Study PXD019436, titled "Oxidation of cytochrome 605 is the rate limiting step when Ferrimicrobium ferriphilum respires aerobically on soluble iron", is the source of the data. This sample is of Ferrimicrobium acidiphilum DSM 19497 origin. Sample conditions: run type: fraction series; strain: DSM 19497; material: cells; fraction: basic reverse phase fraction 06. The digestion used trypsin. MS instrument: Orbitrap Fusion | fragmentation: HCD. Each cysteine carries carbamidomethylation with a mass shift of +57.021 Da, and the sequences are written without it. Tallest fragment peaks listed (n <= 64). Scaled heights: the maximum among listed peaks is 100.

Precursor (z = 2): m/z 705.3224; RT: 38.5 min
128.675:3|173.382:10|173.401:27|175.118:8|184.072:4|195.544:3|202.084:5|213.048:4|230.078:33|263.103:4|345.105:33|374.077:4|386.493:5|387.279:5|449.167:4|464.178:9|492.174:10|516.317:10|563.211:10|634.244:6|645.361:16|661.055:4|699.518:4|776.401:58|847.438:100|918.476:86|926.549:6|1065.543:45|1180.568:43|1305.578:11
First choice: NDDFAAMEEVLR (firm, 99%)
Modifications: none
Elemental formula: C59H92N16O22S
Calculated mass: 1408.6293 Da
Error: +0.7 ppm
Cleavages seen: 8 of 11
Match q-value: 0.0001
Source protein: UvrABC system protein C (uvrC, A0A0D8FUS6)
Taxon: Ferrimicrobium acidiphilum
Measured neutral mass: 1408.630 Da
Residues whose order the peaks leave open: N1-D2, E9-L11
Labelled peaks:
  175.12 y1
  202.08 a2
  213.05 b2-NH3
  230.08 b2
  263.10 int DF
  345.11 b3
  449.17 int DDFA
  464.18 a4
  492.17 b4
  516.32 y4
  563.21 b5
  634.24 b6
  645.36 y5
  776.40 y6
  847.44 y7
  918.48 y8
  1065.54 y9
  1180.57 y10